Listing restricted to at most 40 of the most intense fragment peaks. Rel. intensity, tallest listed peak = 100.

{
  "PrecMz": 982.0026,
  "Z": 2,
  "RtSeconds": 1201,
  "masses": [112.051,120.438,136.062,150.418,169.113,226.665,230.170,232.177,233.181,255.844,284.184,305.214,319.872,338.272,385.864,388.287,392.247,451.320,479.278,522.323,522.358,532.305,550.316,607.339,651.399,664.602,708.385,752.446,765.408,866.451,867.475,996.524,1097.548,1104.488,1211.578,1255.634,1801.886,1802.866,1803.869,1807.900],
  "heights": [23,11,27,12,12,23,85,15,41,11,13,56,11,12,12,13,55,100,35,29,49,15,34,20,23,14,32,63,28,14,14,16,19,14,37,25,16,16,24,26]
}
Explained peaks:
| m/z | ion |
|---|---|
| 451.320 | y1 +K[+304.2071] |
| 522.358 | y2 +A |
| 651.399 | y3 +E |
| 752.446 | y4 +T |
| 867.475 | y5 +D |
| 996.524 | y6 +E |
| 1255.634 | y9 +GTT |
| 392.247 | b1 +[+304.2071]-S |
| 479.278 | b2 +S |
| 550.316 | b3 +A |
| 607.339 | b4 +G |
| 708.385 | b5 +T |
| 765.408 | b6 +G |
| 866.451 | b7 +T |
| 1211.578 | b10 +TED |
| 532.305 | b3-18 |
| 522.323 | a3 |
| 305.214 | cleaved tag |
Shortlist:
#1 [+304.2071]-SSAGTGTTEDTEAK[+304.2071]: very high
PTMs: a TMTpro tag on the N-terminus and a TMTpro tag on K14 | Theoretical neutral mass: 1962.0039 Da | Error: -6.7 ppm | Share of listed intensity explained: 59% | Bond coverage: 13 of 13 | Protein's organism: Homo sapiens | Precursor neutral mass: 1961.991 Da | Residues whose order the peaks leave open: none

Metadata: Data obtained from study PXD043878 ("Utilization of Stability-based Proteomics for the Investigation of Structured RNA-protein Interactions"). Sample origin: Homo sapiens. The sample: strain: LNCaP; material: nuclear lysate. Peptides were generated by digestion with trypsin. Peptides were fragmented with HCD and the spectra were recorded on Orbitrap Exploris 480.